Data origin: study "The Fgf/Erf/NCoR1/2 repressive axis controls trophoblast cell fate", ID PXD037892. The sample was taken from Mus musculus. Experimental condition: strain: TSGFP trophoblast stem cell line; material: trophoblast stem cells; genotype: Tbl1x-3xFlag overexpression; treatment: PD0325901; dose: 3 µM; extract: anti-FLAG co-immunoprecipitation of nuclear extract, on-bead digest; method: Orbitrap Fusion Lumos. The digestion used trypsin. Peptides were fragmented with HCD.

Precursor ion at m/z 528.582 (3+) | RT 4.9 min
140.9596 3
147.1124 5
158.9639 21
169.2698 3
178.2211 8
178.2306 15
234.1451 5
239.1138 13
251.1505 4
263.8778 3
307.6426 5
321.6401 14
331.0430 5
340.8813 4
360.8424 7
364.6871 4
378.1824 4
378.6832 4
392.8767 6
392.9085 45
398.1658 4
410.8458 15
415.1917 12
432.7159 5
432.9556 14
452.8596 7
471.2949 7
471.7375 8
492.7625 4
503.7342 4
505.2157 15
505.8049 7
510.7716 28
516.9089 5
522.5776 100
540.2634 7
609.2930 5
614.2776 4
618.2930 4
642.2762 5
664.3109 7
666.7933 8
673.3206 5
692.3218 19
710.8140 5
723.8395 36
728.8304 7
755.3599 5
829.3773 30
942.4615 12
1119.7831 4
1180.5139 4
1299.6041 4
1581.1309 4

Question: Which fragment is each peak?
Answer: 147.11 y1, 234.15 y2, 692.32 y6, 829.38 y7, 415.19 y7++, 942.46 y8, 471.74 y8++, 540.26 y9++, 673.32 y11++, 723.84 y12++, 239.11 b2, 505.22 b4, 642.28 b5, 321.64 b5++, 755.36 b6, 378.18 b6++, 503.73 b8++, 664.31 y11-H2O++, 666.79 b11-H2O++, 614.28 a5, 522.58 prec-H2O+++, 251.15 int. HL

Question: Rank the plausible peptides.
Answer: HTEHHLHNEQSSK (99%)

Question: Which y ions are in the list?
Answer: y1, y2, y6, y7, y8, y9, y11 and y12.

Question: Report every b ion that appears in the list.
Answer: b2, b4, b5, b6 and b8.

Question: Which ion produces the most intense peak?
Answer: m/z 522.5776 is due to prec-H2O+++, that is, the whole peptide after loss of water.

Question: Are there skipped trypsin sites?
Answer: Zero missed sites.